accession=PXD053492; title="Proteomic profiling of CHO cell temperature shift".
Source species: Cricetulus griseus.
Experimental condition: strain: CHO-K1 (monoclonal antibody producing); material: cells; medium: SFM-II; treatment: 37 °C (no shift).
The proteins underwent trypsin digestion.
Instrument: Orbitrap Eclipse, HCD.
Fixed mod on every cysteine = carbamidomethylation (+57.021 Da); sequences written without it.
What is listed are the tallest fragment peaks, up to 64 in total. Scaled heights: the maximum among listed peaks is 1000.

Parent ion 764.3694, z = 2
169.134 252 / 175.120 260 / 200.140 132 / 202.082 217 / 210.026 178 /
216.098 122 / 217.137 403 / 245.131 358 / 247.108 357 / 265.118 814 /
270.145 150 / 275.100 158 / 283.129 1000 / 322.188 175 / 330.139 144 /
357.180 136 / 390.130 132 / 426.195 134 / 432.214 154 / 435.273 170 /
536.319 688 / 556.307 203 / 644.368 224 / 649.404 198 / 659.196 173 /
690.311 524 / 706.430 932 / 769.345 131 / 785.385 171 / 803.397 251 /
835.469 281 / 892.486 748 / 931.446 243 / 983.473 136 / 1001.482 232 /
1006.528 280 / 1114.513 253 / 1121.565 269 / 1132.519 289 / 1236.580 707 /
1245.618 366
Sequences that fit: {"LMTTNEIQSNIYT": "99%"}
PTMs: none | Elemental formula: C65H106N16O24S | Calculated monoisotopic mass: 1526.7287 Da | Matched intensity: 38% | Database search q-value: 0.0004 | From protein: Proteasome assembly chaperone 1 (Psmg1, G3I054) | Protein positions: 277-289
Ion assignments:
169.134 252 "unknown" / 175.120 260 "unknown" / 200.140 132 "unknown" / 202.082 217 "unknown" / 210.026 178 "unknown" /
216.098 122 "unknown" / 217.137 403 "a2" / 245.131 358 "b2" / 247.108 357 "unknown" / 265.118 814 "y2-H2O" /
270.145 150 "unknown" / 275.100 158 "unknown" / 283.129 1000 "y2" / 322.188 175 "unknown" / 330.139 144 "internal-QSN" /
357.180 136 "unknown" / 390.130 132 "unknown" / 426.195 134 "unknown" / 432.214 154 "unknown" / 435.273 170 "unknown" /
536.319 688 "unknown" / 556.307 203 "unknown" / 644.368 224 "unknown" / 649.404 198 "unknown" / 659.196 173 "unknown" /
690.311 524 "b6" / 706.430 932 "unknown" / 769.345 131 "unknown" / 785.385 171 "b7-H2O" / 803.397 251 "b7" /
835.469 281 "unknown" / 892.486 748 "unknown" / 931.446 243 "b8" / 983.473 136 "unknown" / 1001.482 232 "unknown" /
1006.528 280 "unknown" / 1114.513 253 "b10-H2O" / 1121.565 269 "unknown" / 1132.519 289 "b10" / 1236.580 707 "unknown" /
1245.618 366 "b11"